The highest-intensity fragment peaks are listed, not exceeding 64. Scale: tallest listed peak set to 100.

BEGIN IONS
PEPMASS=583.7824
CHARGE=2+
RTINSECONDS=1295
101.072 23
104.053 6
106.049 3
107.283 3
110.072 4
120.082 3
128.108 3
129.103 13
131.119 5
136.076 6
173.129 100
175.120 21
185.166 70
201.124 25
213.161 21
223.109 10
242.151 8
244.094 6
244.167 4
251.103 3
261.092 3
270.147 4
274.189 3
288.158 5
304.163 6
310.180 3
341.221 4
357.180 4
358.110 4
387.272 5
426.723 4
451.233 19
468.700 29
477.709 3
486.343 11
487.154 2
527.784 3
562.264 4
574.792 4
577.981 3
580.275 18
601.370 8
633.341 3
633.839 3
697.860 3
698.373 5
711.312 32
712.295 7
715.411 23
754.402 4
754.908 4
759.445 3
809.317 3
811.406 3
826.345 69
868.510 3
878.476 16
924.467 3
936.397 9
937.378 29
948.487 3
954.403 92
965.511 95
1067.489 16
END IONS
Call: VLQDMEFER
Conf.: firm
Modifications: none
Elemental formula: C50H79N13O17S
Calculated mass: 1165.5438 Da
Error: +5.6 ppm
Observed mass: 1165.550 Da
Order not shown by the fragments: none
Peak labels:
y7	954.403
a2	185.166
y6	826.345
y5	711.312
y7-H2O^2	468.700
y7-NH3	937.378
Imm-Q	101.072
b2	213.161
y1	175.120
y3	451.233
y4	580.275
y8	1067.489
y7-H2O	936.397
LQ internal	242.151
QD internal	244.094
y2	304.163
Imm-M	104.053
LQD internal	357.180
y4-H2O	562.264
b3	341.221
Imm-F	120.082
y7^2	477.709
y6-NH3	809.317
ME internal	261.092
Further peaks fit a co-eluting peptide: TVSYNDVLVR (2+), giving b2 201.124, y2 274.189, b3 288.158, y3 387.272, y4 486.343, y5 601.370, y6 715.411, y7 878.476, y8 965.511

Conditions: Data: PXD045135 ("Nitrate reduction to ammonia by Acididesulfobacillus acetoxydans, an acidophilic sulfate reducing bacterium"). The sample originates from Acididesulfobacillus acetoxydans. Cells sonicated, proteins reduced, alkylated, captured by protein aggregation capture, trypsin digested, C8 cleanup; nanoLC EASY-nLC1000 C18 50 min gradient, Orbitrap Exploris 480 DDA, MaxQuant LFQ. Experimental condition: strain: DSM 29876; material: cells; medium: anoxic basal medium with glycerol and yeast extract; time: mid-exponential phase; treatment: nitrate as electron acceptor (20 mM nitrate). Proteolysis: trypsin. Instrument used: Orbitrap Exploris 480. Fragmentation used: HCD.